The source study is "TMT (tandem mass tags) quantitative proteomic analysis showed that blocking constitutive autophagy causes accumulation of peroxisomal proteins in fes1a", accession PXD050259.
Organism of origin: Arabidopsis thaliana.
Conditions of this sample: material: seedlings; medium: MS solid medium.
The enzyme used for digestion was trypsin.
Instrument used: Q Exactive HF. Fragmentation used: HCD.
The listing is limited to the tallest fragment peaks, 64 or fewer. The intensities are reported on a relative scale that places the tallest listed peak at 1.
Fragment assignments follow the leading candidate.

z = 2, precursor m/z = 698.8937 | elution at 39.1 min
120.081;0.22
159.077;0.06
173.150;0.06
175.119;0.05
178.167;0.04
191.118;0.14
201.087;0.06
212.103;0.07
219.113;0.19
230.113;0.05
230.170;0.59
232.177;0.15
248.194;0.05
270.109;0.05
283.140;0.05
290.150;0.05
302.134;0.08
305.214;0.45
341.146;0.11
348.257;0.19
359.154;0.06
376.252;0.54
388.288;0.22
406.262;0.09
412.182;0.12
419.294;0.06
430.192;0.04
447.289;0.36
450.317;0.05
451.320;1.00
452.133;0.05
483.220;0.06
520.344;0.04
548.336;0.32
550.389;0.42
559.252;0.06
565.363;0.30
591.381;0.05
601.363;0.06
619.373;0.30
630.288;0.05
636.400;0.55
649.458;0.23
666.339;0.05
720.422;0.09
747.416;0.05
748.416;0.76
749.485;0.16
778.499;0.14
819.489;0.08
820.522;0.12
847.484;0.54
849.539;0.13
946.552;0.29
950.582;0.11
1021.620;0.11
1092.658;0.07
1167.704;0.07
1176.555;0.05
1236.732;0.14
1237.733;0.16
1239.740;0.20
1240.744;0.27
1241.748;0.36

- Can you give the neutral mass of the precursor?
  1395.773 Da, found by subtracting 1.00728 from the m/z and multiplying the difference by 2.

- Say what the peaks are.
  451.320 (y1), 565.363 (y2), 636.400 (y3), 749.485 (y4), 820.522 (y5), 219.113 (b2), 290.150 (b3), 548.336 (y2-NH3), 619.373 (y3-NH3), 559.252 (b6-H2O), 630.288 (b7-H2O), 191.118 (a2), 212.103 (int. AGT-H2O), 230.113 (int. AGT), 302.134 (int. TEA), 359.154 (int. AGTE), 120.081 (F immonium), 305.214 (tag ion)

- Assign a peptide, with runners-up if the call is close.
  FAAGTEAIANK(+304.21) (confidence 99%)

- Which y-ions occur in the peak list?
  y1, y2, y3, y4 and y5.